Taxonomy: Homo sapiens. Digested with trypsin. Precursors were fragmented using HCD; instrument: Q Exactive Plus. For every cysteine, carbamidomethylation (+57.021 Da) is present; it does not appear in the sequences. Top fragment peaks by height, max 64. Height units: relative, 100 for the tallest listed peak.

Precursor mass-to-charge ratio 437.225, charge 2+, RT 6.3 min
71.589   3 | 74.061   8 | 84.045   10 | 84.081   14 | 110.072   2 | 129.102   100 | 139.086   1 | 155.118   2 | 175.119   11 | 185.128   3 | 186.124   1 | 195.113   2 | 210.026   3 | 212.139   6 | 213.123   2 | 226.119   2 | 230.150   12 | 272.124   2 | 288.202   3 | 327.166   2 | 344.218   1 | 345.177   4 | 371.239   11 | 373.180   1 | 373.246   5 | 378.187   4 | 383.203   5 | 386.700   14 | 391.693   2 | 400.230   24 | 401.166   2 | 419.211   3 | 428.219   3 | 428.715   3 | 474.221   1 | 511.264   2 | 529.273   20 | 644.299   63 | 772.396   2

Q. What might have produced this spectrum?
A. TKDEPQR [0.99]

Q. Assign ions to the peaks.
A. 74.06: a1, 84.05: imm(E-H2O), 84.08: imm(K-NH3), 175.12: y1, 212.14: b2-H2O, 213.12: b2-NH3, 226.12: int PQ, 230.15: b2, 327.17: b3-H2O, 345.18: b3, 378.19: y6-NH3 2+, 383.20: y3-NH3, 386.70: y6 2+, 400.23: y3, 428.22: precursor-H2O 2+, 428.72: precursor-NH3 2+, 474.22: b4, 511.26: y4-H2O, 529.27: y4, 644.30: y5, 772.40: y6

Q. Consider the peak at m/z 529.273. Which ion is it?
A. The peak at m/z 529.273 belongs to y4, i.e. the last 4 residues (EPQR), charge 1+.

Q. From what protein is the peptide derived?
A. CD9 antigen (CD9, P21926), residues 134 to 140.

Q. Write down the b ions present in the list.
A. b2, b3 and b4.